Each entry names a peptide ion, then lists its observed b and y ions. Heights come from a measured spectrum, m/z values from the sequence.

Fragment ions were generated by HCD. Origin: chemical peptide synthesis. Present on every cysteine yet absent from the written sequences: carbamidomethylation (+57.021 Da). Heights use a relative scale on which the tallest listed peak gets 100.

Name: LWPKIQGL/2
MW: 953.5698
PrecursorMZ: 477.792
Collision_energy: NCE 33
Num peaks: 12
132.102 4 y1
159.095 11 immonium W
189.123 4 y2
300.171 19 b2
317.182 9 y3
328.211 8 y6++
430.266 8 y4
525.318 2 b4
558.361 7 y5
638.402 6 b5
655.414 100 y6
841.493 2 y7

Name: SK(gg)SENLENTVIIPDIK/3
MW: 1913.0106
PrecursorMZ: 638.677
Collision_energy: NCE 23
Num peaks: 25
147.113 2 y1
260.197 8 y2
330.177 5 b2
387.193 2 b6++
399.260 3 y7++
451.714 7 b7++
472.277 30 y4
506.806 2 y9++
508.736 4 b8++
546.252 2 b4
559.260 35 b9++
585.361 19 y5
608.794 9 b10++
660.295 6 b5
665.336 5 b11++
698.445 100 y6
721.878 2 b12++
773.379 12 b6
797.513 27 y7
898.561 9 y8
902.421 17 b7
1012.604 11 y9
1016.464 7 b8
1117.512 9 b9
1216.580 5 b10

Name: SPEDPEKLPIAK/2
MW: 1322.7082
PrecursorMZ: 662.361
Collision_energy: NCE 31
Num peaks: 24
147.113 24 y1
185.092 26 b2
218.150 42 y2
314.135 20 b3
428.287 66 y4
429.162 61 b4
448.284 29 y8++
497.248 5 b9++
505.798 22 y9++
541.371 14 y5
553.790 3 b10++
570.319 4 y10++
589.309 4 b11++
618.845 60 y11++
655.257 3 b6
669.466 8 y6
783.352 4 b7
798.508 3 y7
895.561 100 y8
896.436 19 b8
1010.588 24 y9
1106.573 18 b10
1139.631 18 y10
1177.610 16 b11

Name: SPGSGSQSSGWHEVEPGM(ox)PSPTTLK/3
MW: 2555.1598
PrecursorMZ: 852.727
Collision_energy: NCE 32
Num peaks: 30
147.113 27 y1
185.092 69 b2
242.114 51 b3
260.197 12 y2
329.146 24 b4
361.245 16 y3
386.167 16 b5
473.199 6 b6
522.773 23 y10++
559.345 66 y5
578.244 34 b12++
601.258 9 b7
642.766 47 b13++
646.377 9 y6
688.290 7 b8
692.300 14 b14++
743.430 100 y7
756.821 24 b15++
832.343 9 b10
907.376 9 b18++
947.487 17 y9
978.462 6 y18++
999.418 5 b20++
1018.422 11 b11
1044.539 81 y10
1173.582 17 y11
1186.545 7 y23++
1383.592 7 b14
1401.693 5 y13
1512.635 11 b15

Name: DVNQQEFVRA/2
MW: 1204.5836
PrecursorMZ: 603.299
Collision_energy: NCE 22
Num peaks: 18
215.103 28 b2
246.156 52 y2
329.146 17 b3
345.224 15 y3
439.230 5 y7++
457.204 15 b4
492.293 26 y4
496.251 100 y8++
545.786 4 y9++
558.775 23 b9++
585.263 12 b5
621.336 35 y5
714.305 9 b6
749.394 42 y6
861.374 5 b7
877.453 21 y7
960.442 10 b8
991.496 33 y8

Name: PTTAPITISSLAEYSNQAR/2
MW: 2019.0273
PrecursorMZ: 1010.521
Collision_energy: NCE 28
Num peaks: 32
175.119 8 y1
199.108 13 b2
246.156 3 y2
300.155 30 b3
371.193 81 b4
374.215 5 y3
468.245 11 b5
488.258 8 y4
575.290 21 y5
581.329 26 b6
682.377 18 b7
738.353 27 y6
795.461 16 b8
825.428 35 y15++
860.947 9 y16++
867.396 28 y7
882.493 7 b9
911.471 3 y17++
938.433 53 y8
969.525 3 b10
1051.517 22 y9
1082.609 3 b11
1138.549 29 y10
1153.646 3 b12
1225.581 100 y11
1282.689 4 b13
1338.665 30 y12
1439.713 38 y13
1552.797 7 y14
1649.849 77 y15
1720.886 5 y16
1821.934 2 y17

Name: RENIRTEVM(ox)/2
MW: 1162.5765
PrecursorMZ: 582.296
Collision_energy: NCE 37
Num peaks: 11
166.053 30 y1
265.122 11 y2
286.151 5 b2
335.193 19 b5++
385.717 8 b6++
400.194 11 b3
450.238 100 b7++
499.773 38 b8++
513.278 14 b4
878.440 5 y7
1007.483 3 y8

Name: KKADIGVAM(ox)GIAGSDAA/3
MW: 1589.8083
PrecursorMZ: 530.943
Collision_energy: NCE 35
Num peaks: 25
129.102 82 b2++
161.092 79 y2
257.197 10 b2
328.234 6 b3
356.721 5 b7++
392.240 6 b8++
443.261 19 b4
465.758 14 b9++
491.210 2 y6
494.268 50 b10++
550.810 57 b11++
556.345 21 b5
586.329 41 b12++
604.294 2 y7
613.367 16 b6
614.840 22 b13++
658.356 13 b14++
712.435 31 b7
715.869 100 b15++
751.388 7 b16++
783.472 19 b8
930.508 10 b9
987.529 14 b10
1100.613 13 b11
1171.650 4 b12

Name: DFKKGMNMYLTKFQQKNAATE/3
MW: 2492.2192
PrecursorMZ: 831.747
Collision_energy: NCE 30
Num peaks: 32
148.060 64 y1
249.108 100 y2
263.103 16 b2
391.198 16 b3
476.723 8 b8++
519.293 28 b4
558.254 20 b9++
576.314 12 b5
582.804 20 y10++
614.796 32 b10++
633.320 52 y6
665.320 12 b11++
707.354 24 b6
729.368 36 b12++
761.379 28 y7
771.402 20 y13++
802.902 16 b13++
866.931 24 b14++
889.437 28 y8
930.960 24 b15++
952.438 16 b8
987.974 56 y17++
995.008 24 b16++
1036.506 40 y9
1052.022 68 y18++
1087.548 20 b18++
1115.501 12 b9
1123.066 20 b19++
1164.601 16 y10
1228.585 16 b10
1265.648 20 y11
1329.633 16 b11

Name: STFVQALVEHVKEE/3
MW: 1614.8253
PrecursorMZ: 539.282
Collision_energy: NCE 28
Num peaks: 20
148.060 4 y1
189.087 60 b2
277.103 8 y2
321.166 4 y5++
336.155 19 b3
385.688 3 y6++
405.198 20 y3
435.224 16 b4
491.764 11 y8++
504.266 9 y4
527.282 42 y9++
591.312 87 y10++
640.846 95 y11++
714.380 100 y12++
764.904 4 y13++
770.368 16 y6
869.436 14 y7
982.520 11 y8
1053.557 15 y9
1181.616 5 y10

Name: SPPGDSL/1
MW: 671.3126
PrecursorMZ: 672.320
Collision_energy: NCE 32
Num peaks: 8
185.092 66 b2
219.134 3 y2
282.145 14 b3
339.166 6 b4
454.193 20 b5
488.235 73 y5
541.225 11 b6
585.288 100 y6